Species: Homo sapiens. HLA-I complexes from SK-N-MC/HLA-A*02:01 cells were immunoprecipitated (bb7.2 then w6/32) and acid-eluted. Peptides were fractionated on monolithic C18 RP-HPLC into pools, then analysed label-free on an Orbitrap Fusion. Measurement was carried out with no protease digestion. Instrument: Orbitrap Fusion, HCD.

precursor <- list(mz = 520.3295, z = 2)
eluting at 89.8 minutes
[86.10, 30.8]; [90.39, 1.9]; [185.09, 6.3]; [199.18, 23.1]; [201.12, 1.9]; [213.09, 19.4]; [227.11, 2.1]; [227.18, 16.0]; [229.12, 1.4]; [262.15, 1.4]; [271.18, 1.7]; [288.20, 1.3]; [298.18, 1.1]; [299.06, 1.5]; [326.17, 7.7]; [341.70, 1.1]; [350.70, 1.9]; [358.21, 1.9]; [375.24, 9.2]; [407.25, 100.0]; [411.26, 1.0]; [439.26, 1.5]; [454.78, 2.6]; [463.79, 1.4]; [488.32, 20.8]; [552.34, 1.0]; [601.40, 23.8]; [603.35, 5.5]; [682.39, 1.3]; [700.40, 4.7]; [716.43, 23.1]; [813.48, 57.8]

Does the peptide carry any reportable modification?
No modification to report.

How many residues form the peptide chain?
9 residues in total.

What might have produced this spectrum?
{"LLPDIISRL": "very strong"}

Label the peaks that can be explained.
{"288.20": "y2", "375.24": "y3", "488.32": "y4", "601.40": "y5", "716.43": "y6", "813.48": "y7", "407.25": "y7++", "463.79": "y8++", "227.18": "b2", "439.26": "b4", "552.34": "b5", "454.78": "b8++", "271.18": "y2-NH3", "358.21": "y3-NH3", "199.18": "a2", "411.26": "a4", "185.09": "internal PD-CO", "201.12": "internal IS", "213.09": "internal PD", "229.12": "internal DI", "326.17": "internal LPD", "682.39": "internal PDIISR", "86.10": "imm(L/I)"}